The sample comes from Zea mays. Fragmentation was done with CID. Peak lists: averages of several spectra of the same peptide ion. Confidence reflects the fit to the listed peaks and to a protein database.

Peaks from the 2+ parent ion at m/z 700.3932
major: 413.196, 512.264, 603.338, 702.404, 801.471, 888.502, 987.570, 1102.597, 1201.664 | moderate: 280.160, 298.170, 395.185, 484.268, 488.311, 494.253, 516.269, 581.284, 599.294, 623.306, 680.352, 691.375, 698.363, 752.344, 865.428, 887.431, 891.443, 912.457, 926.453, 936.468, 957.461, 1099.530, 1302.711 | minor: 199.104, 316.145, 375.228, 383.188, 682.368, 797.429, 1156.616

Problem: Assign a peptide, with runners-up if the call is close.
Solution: {"PTVDVSVVDLTVR": "99%"}

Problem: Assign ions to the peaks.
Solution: 375.228 [y3+], 488.311 [y4+], 603.338 [y5+], 702.404 [y6+], 801.471 [y7+], 888.502 [y8+], 987.570 [y9+], 1102.597 [y10+], 1201.664 [y11+], 1302.711 [y12+], 199.104 [b2+], 298.170 [b3+], 413.196 [b4+], 512.264 [b5+], 599.294 [b6+], 698.363 [b7+], 797.429 [b8+], 912.457 [b9+], 280.160 [b3-H2O+], 395.185 [b4-H2O+], 494.253 [b5-H2O+], 581.284 [b6-H2O+], 680.352 [b7-H2O+], 484.268 [a5+], 691.375 [precursor-H2O++], 316.145 [int TVD]

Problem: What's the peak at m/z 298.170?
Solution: That peak, m/z 298.170, is b3+: the first 3 residues (PTV), charge 1+.

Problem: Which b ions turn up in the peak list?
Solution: b2, b3, b4, b5, b6, b7, b8 and b9.

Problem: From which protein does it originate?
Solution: Glyceraldehyde-3-phosphate dehydrogenase 1, cytosolic (GAPC1, P08735), residues 238 to 250 (not unique: other genes encoding it, 2).

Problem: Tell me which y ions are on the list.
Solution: y3, y4, y5, y6, y7, y8, y9, y10, y11 and y12.